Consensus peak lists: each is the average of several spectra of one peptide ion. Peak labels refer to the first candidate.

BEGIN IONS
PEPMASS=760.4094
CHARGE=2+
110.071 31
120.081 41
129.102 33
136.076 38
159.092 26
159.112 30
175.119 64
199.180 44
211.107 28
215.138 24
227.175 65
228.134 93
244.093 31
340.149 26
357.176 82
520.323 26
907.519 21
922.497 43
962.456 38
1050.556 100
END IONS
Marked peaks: 120.081 (F immonium), 175.119 (y(1)), 211.107 (b(2)-NH3), 228.134 (b(2)), 244.093 (internal NE), 340.149 (b(3)-NH3), 357.176 (b(3)), 520.323 (y(4)), 922.497 (y(8)), 1050.556 (y(10))
Peptide: LNELGASSIN(+0.98)FVVR
Confidence in the match: 90%
Modified residues: deamidation on N10; Molecular formula: C67H110N18O22; Theoretical neutral mass: 1518.8042 Da; Residues whose order the peaks leave open: L1-N2, G5-A6, S7-N10, F11-V13

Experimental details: The analysed material came from Escherichia coli. Fragmentation by HCD.